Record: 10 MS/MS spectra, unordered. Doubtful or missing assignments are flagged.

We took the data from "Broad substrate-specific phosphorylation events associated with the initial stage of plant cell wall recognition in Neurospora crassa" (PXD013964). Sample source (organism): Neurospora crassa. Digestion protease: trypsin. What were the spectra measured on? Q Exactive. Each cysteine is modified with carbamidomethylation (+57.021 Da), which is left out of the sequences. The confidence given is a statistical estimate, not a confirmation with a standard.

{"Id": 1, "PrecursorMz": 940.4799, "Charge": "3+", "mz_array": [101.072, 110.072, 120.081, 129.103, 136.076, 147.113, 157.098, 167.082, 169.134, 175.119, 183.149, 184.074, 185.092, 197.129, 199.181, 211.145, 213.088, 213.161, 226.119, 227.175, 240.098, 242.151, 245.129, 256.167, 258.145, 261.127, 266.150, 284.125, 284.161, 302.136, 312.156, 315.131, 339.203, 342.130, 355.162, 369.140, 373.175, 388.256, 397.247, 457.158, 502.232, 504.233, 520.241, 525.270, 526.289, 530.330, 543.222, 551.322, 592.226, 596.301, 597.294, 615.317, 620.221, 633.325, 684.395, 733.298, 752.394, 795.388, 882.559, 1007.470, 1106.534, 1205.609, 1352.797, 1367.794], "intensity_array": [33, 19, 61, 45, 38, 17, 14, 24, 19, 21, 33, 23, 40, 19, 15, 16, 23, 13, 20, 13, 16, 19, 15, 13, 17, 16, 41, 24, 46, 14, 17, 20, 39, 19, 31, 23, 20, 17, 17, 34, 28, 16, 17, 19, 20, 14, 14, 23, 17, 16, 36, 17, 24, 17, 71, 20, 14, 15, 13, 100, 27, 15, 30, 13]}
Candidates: {"ETAAFIVEPIQGEAGVVVPDEDYLQK as its M+2 isotope": 0.85, "none of these": 0.15}
Bond coverage: 11 of 25
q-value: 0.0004
Precursor neutral mass: 2818.418 Da (M+2 peak)
Annotation:
y1: 147.11
y3: 388.26
y4: 551.32
y6: 795.39
y8: 1007.47
y8(2+): 504.23
y9: 1106.53
y10: 1205.61
b3: 302.14
b4: 373.18
b5: 520.24
b6: 633.33
y1-18: 129.10
y2-17: 258.15
b2-18: 213.09
b3-18: 284.13
b4-18: 355.16
b5-18: 502.23
b6-18: 615.32
internal-GVV: 256.17
internal-VPD: 312.16
internal-QGE: 315.13
internal-PIQ: 339.20
internal-PDE: 342.13
internal-PDED: 457.16
internal-PIQGE: 525.27
internal-PIQGEA: 596.30
internal-PDEDY: 620.22
immonium Q: 101.07
immonium F: 120.08
immonium Y: 136.08

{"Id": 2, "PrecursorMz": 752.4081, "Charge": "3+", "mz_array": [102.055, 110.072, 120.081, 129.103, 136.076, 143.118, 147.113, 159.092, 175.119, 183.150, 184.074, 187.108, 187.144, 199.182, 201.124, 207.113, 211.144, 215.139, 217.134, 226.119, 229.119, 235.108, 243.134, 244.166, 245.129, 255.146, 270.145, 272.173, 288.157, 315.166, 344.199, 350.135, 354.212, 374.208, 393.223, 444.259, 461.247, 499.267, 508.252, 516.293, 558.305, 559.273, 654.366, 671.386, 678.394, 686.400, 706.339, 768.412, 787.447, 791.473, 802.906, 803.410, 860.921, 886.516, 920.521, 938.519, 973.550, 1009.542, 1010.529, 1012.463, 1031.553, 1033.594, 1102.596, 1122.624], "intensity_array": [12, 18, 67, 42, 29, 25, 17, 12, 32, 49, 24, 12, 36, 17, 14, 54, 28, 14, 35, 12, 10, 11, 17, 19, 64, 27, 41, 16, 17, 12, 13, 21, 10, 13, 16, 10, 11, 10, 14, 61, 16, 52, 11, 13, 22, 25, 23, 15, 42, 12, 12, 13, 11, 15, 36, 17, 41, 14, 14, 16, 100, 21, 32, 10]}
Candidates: {"KGPAPLNLEIPLYE(me)FPEEGK": 0.40, "none of these": 0.60}
Precursor neutral mass: 2254.202 Da
Annotation:
y1: 147.11
y5: 559.27
y6: 706.34
y8: 1012.46
b4: 354.21
b7: 678.39
b8: 791.47
b9: 920.52
y1-18: 129.10
y2-17: 187.11
y3-18: 315.17
b5-18(2+): 217.13
internal-GPA: 226.12
internal-PLY: 374.21
immonium E: 102.06
immonium F: 120.08
immonium Y: 136.08

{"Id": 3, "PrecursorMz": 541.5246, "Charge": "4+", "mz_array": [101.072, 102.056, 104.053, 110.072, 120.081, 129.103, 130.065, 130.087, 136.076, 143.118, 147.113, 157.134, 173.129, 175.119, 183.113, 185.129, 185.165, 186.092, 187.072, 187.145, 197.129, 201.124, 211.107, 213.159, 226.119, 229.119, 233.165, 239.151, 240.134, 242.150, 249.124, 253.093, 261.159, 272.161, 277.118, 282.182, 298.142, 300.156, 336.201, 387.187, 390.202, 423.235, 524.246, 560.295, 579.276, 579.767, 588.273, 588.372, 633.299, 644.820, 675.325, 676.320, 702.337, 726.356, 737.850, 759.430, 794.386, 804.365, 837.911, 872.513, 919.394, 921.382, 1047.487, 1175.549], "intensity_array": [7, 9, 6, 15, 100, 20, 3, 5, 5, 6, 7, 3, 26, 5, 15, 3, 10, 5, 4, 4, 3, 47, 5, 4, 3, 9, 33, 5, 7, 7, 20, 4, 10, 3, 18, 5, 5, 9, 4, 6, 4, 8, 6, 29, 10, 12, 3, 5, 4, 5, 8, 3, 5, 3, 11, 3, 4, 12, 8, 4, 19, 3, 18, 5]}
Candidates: {"IFEVSLADLQKDEDHSFR(me)": 0.60, "none of these": 0.40}
Precursor neutral mass: 2162.069 Da
Annotation:
y2: 336.20
y3: 423.24
y4: 560.30
y5: 675.33
y6: 804.37
y7: 919.39
y8: 1047.49
y8(2+): 524.25
y9: 1175.55
y9(2+): 588.27
y10(2+): 644.82
y11(2+): 702.34
y12(2+): 737.85
y13(2+): 794.39
y14(2+): 837.91
b2: 261.16
b3: 390.20
y9-18(2+): 579.28
y9-17(2+): 579.77
a2: 233.17
internal-LA-28: 157.13
internal-SL-28: 173.13
internal-SL-18: 183.11
internal-LA: 185.13
internal-AD: 187.07
internal-SL: 201.12
internal-EV-18: 211.11
internal-EV: 229.12
internal-LQ: 242.15
internal-FE-28: 249.12
internal-DH: 253.09
internal-SLA: 272.16
internal-FE: 277.12
internal-LAD: 300.16
internal-SLAD: 387.19
immonium Q: 101.07
immonium E: 102.06
immonium H: 110.07
immonium F: 120.08

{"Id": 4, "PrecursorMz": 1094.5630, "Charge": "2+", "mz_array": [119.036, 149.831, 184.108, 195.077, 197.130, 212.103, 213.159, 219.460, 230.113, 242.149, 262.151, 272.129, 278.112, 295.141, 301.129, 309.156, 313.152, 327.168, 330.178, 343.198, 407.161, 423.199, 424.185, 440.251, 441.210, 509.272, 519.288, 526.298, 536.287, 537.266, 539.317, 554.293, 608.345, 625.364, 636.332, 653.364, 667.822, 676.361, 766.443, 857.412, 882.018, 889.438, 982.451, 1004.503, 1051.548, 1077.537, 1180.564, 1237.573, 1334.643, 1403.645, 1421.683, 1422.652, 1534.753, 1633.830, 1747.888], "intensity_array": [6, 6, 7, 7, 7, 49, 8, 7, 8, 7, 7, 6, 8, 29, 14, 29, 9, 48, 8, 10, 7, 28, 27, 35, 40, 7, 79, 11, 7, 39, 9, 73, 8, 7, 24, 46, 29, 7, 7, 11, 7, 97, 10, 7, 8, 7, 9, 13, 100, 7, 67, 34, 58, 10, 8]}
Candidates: {"NPTQLVISPGPGHPGTDSGISR as its M+1 isotope": 0.99}
Bond coverage: 12 of 21
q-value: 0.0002
Precursor neutral mass: 2187.111 Da (M+1 peak)
Annotation:
y2: 262.15
y5: 519.29
y9: 889.44
y12: 1180.56
y13: 1237.57
y14: 1334.64
y14(2+): 667.82
y15: 1421.68
y16: 1534.75
y17: 1633.83
b2: 212.10
b3: 313.15
b4: 441.21
b5: 554.29
b6: 653.36
b7: 766.44
y15-18: 1403.65
b2-17: 195.08
b3-18: 295.14
b4-18: 423.20
b4-17: 424.19
b5-18: 536.29
b5-17: 537.27
b6-17: 636.33
a2: 184.11
a5: 526.30
a6: 625.36
internal-LV: 213.16
internal-TQ: 230.11
internal-QL: 242.15
internal-PGPG: 309.16
internal-PTQ: 327.17
internal-TQL: 343.20
internal-PTQL: 440.25
internal-PTQLV: 539.32

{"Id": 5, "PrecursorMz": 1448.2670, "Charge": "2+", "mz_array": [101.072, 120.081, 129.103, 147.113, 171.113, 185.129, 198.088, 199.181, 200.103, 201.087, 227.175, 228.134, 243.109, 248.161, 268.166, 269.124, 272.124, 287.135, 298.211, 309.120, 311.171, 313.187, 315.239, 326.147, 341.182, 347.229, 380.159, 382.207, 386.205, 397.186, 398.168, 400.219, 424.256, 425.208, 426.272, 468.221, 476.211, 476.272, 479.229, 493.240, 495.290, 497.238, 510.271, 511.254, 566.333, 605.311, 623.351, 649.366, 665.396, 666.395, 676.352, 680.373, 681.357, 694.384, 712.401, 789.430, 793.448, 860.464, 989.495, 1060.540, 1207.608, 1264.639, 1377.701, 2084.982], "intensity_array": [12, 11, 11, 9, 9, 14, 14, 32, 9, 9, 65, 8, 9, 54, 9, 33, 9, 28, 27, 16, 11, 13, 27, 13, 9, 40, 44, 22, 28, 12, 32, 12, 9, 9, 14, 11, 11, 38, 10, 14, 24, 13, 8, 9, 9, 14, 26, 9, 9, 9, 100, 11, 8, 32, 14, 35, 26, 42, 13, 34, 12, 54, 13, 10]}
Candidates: {"LLAQGGTAVGTGINTYIGFAEAIAEEVTK as its M+1 isotope": 0.95}
Bond coverage: 16 of 28
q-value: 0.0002
Precursor neutral mass: 2894.519 Da (M+1 peak)
Annotation:
y1: 147.11
y2: 248.16
y3: 347.23
y4: 476.27
y5: 605.31
y6: 676.35
y7: 789.43
y8: 860.46
y10: 1060.54
y11: 1207.61
y12: 1264.64
y13: 1377.70
b2: 227.18
b3: 298.21
b4: 426.27
b8: 712.40
y1-18: 129.10
b7-18: 623.35
b8-18: 694.38
b9-18: 793.45
a2: 199.18
internal-AV: 171.11
internal-LA: 185.13
internal-AQ: 200.10
internal-AE: 201.09
internal-IN: 228.13
internal-QGG: 243.11
internal-AEA: 272.12
internal-GGTA: 287.14
internal-LAQ: 313.19
internal-TGIN: 386.21
immonium Q: 101.07
immonium F: 120.08

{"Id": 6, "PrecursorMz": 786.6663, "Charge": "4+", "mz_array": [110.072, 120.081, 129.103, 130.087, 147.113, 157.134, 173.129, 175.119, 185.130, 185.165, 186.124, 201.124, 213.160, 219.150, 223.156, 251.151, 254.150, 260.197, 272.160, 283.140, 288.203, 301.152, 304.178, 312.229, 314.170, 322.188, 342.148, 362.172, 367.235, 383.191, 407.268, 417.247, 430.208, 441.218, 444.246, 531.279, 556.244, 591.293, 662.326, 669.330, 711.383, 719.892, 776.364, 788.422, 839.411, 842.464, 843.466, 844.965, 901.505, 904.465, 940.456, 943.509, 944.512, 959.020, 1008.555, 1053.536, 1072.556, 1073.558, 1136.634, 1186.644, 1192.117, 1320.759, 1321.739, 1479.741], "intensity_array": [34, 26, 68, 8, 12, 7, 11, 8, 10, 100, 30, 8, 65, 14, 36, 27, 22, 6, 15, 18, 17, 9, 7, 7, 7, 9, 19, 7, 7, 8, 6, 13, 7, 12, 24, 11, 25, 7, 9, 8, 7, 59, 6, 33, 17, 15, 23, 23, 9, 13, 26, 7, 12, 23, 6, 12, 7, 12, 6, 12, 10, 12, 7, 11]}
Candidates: {"VIVFDGKPGIDAHANKPESLLTGCNTFLK as its M+2 isotope": 0.85, "none of these": 0.15}
Bond coverage: 10 of 28
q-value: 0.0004
Precursor neutral mass: 3142.636 Da (M+2 peak)
Annotation:
y1: 147.11
y2: 260.20
y3: 407.27
y7: 839.41
y8: 940.46
y9: 1053.54
y13: 1479.74
y22(2+): 1192.12
b2: 213.16
b3: 312.23
y1-18: 129.10
y1-17: 130.09
a2: 185.17
internal-LTG-18: 254.15
internal-LTG: 272.16
internal-DGK: 301.15
internal-VFD: 362.17
internal-PGID: 383.19
internal-PGIDAH: 591.29
immonium H: 110.07
immonium F: 120.08

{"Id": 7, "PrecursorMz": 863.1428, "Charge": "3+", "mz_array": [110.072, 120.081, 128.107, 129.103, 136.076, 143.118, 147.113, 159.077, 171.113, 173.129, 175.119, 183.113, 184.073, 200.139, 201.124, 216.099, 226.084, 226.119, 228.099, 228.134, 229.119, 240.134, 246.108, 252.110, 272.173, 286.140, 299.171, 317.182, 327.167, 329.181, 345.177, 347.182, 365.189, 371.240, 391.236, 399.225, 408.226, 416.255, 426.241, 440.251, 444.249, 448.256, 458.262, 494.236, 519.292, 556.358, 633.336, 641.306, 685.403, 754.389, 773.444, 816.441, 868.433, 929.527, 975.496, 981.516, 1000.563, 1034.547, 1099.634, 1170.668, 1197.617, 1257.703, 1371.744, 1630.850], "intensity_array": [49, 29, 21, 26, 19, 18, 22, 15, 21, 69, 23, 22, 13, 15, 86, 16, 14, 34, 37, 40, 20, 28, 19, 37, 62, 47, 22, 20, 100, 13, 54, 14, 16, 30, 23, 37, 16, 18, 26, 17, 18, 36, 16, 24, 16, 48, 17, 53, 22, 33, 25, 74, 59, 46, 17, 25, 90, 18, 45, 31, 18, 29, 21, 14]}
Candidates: {"VTGSVIGIDLGTTNSAVAIMEGKVPR as its M+2 isotope": 0.99}
Bond coverage: 16 of 25
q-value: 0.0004
Precursor neutral mass: 2586.407 Da (M+2 peak)
Annotation:
y1: 175.12
y2: 272.17
y3: 371.24
y5: 556.36
y6: 685.40
y7: 816.44
y8: 929.53
y9: 1000.56
y10: 1099.63
y11: 1170.67
y12: 1257.70
y13: 1371.74
y16: 1630.85
b2: 201.12
b4: 345.18
b5: 444.25
b2-18: 183.11
b3-18: 240.13
b4-18: 327.17
b5-18: 426.24
a2: 173.13
a4: 317.18
internal-IG-28: 143.12
internal-TG: 159.08
internal-IG: 171.11
internal-TN: 216.10
internal-TGS-18: 228.10
internal-ID: 229.12
internal-TGS: 246.11
internal-GID: 286.14
internal-SAVA: 329.18
internal-IGID: 399.23

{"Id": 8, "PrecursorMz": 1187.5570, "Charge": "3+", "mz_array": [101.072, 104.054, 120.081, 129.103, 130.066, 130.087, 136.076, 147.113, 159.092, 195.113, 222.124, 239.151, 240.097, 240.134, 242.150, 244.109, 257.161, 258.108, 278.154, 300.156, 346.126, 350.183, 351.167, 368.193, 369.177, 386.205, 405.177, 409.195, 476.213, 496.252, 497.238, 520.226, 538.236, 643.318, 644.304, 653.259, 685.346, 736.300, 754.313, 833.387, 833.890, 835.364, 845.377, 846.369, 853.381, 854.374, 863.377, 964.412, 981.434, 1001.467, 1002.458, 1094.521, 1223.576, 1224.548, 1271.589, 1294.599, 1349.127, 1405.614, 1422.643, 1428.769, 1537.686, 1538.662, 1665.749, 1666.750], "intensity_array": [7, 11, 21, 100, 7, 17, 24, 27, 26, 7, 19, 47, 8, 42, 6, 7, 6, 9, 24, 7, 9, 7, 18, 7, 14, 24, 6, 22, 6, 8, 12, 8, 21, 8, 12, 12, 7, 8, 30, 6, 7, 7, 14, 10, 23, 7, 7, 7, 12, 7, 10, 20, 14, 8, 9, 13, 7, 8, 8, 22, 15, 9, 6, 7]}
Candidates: {"QKEQFSDGVGYGWIDALKDQAELQVTDEMMK as its M+1 isotope": 0.65, "QKEQFSDGVGYGWIDALKDQ(deam)AELQVTDEMMK": 0.30}
A deamidated peptide is hard to tell from a heavier isotope of the unmodified one.
Precursor neutral mass: 3559.649 Da (M+1 peak)
Annotation for the leading candidate:
y1: 147.11
y2: 278.15
y3: 409.20
y4: 538.24
y5: 653.26
y6: 754.31
y7: 853.38
y8: 981.43
y9: 1094.52
y10: 1223.58
y11: 1294.60
y12: 1422.64
y13: 1537.69
y14: 1665.75
y14(2+): 833.39
y24(2+): 1349.13
b2: 257.16
b3: 386.21
b7: 863.38
y1-18: 129.10
y1-17: 130.09
y4-18: 520.23
y6-18: 736.30
y7-18: 835.36
y8-17: 964.41
y12-17: 1405.61
b2-18: 239.15
b2-17: 240.13
b2-18(2+): 120.08
b3-18: 368.19
b3-17: 369.18
b4-18: 496.25
b4-17: 497.24
b5-18: 643.32
b5-17: 644.30
b7-18: 845.38
b7-17: 846.37
b9-18: 1001.47
b9-17: 1002.46
a1: 101.07
internal-EQ-18: 240.10
internal-LQ: 242.15
internal-GW: 244.11
internal-EQ: 258.11
internal-IDA: 300.16
internal-TDE: 346.13
internal-EQF: 405.18
immonium M: 104.05
immonium Y: 136.08
immonium W: 159.09
y14(2+)+i: 833.89
y14+i: 1666.75

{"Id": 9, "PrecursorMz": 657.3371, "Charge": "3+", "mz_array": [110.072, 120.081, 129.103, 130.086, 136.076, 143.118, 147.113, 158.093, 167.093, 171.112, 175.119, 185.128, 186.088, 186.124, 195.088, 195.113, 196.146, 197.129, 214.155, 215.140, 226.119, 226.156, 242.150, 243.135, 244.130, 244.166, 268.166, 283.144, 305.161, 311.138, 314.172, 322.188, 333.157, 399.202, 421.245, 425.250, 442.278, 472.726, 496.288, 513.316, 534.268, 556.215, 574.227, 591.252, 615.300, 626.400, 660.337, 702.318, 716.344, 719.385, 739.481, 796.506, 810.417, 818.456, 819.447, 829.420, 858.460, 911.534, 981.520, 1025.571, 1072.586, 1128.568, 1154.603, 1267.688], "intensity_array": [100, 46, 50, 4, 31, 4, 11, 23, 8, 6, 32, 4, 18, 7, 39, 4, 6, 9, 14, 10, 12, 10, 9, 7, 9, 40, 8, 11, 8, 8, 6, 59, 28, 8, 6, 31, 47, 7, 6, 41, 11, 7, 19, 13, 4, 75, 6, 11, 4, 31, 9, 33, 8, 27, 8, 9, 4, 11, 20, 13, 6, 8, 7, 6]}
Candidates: {"HGTYDKLENDGIIAPGIR as its M+1 isotope": 0.98}
Bond coverage: 12 of 17
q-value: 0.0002
Precursor neutral mass: 1968.989 Da (M+1 peak)
Annotation:
y1: 175.12
y4: 442.28
y5: 513.32
y6: 626.40
y7: 739.48
y8: 796.51
y9: 911.53
y10: 1025.57
y11: 1154.60
y12: 1267.69
b2: 195.09
b5: 574.23
b6: 702.32
b8(2+): 472.73
y1-17: 158.09
y4-17: 425.25
y5-17: 496.29
b5-18: 556.22
b7-18(2+): 399.20
a2: 167.09
internal-GI-28: 143.12
internal-GI: 171.11
internal-IA: 185.13
internal-LE-28: 215.14
internal-APG: 226.12
internal-LE: 243.14
internal-DK: 244.13
internal-PGI: 268.17
immonium H: 110.07
immonium Y: 136.08

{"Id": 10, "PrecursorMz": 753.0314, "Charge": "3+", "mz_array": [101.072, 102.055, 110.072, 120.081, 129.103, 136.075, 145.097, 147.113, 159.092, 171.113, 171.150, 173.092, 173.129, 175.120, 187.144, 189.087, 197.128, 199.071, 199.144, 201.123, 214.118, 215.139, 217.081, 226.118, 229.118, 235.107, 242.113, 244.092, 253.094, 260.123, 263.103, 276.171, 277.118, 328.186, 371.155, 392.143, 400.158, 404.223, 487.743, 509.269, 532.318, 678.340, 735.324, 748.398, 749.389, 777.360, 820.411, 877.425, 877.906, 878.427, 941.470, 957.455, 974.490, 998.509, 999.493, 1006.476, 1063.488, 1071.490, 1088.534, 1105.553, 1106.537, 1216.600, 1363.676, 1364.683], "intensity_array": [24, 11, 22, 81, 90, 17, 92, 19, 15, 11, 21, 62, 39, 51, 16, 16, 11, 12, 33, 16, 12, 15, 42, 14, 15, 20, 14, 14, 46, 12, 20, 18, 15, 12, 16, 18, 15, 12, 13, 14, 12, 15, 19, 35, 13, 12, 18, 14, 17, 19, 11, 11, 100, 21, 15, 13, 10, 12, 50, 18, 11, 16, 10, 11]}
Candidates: {"TASEIDFEFKNPESEKTQR as its M+1 isotope": 0.99}
Bond coverage: 12 of 18
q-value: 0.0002
Precursor neutral mass: 2256.072 Da (M+1 peak)
Annotation:
y1: 175.12
y3: 404.22
y4: 532.32
y6: 748.40
y7: 877.43
y8: 974.49
y8(2+): 487.74
y9: 1088.53
y11: 1363.68
y13(2+): 820.41
y14(2+): 877.91
b2: 173.09
b3: 260.12
y8-17: 957.46
y9-17: 1071.49
b3-18: 242.11
b4-18: 371.16
a2: 145.10
internal-SE-28: 189.09
internal-SE-18: 199.07
internal-ID-28: 201.12
internal-SE: 217.08
internal-ID: 229.12
internal-DF-28: 235.11
internal-DF: 263.10
internal-FK: 276.17
internal-FE: 277.12
internal-DFE: 392.14
immonium Q: 101.07
immonium E: 102.06
immonium F: 120.08
y7+i: 878.43
y11+i: 1364.68